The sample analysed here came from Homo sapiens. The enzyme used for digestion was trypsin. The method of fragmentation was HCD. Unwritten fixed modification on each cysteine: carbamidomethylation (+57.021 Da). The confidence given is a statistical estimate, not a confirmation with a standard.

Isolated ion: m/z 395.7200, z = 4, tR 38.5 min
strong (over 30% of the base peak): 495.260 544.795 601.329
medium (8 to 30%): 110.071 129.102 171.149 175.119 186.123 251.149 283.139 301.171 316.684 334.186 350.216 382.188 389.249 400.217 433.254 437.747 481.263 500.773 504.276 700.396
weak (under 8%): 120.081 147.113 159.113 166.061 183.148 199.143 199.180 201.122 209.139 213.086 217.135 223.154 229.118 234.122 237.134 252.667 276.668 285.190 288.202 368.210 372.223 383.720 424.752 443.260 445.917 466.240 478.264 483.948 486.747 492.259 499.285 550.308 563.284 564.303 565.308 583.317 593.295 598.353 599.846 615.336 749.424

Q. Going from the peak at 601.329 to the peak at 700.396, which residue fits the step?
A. They sit 99.067 apart, and that matches valine (V) (residue mass 99.068).

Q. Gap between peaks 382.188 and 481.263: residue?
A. It works out to 99.075, which fits valine (V) (residue mass 99.068).

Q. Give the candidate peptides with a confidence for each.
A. MLHVVDGKVPDTLR (prob. 99%)

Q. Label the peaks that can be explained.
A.
- immonium H, 110.071
- int VV-CO, 171.149
- y1, 175.119
- y3-H2O²⁺, 186.123
- int VV, 199.143
- int HV-CO, 209.139
- int PD, 213.086
- a2, 217.135
- int LH-CO, 223.154
- int HV, 237.134
- int LH, 251.149
- int GKV, 285.190
- y2, 288.202
- y5²⁺, 301.171
- y9³⁺, 334.186
- int LHV, 350.216
- y3-NH3, 372.223
- b3, 382.188
- y3, 389.249
- int VDGK, 400.217
- y8²⁺, 443.260
- y12³⁺, 445.917
- b4, 481.263
- y9-NH3²⁺, 492.259
- y9²⁺, 500.773
- y4, 504.276
- y10²⁺, 550.308
- y5-H2O, 583.317
- y11²⁺, 599.846
- y5, 601.329
- y6, 700.396

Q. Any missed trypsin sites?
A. The number of missed sites is 1: after K8.

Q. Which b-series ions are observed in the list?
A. b3 and b4.

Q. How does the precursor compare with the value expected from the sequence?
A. Using the theoretical m/z of 395.7211, one obtains an error of -2.7 ppm.

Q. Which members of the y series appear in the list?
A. y1, y2, y3, y4, y5, y6, y8, y9, y10, y11 and y12.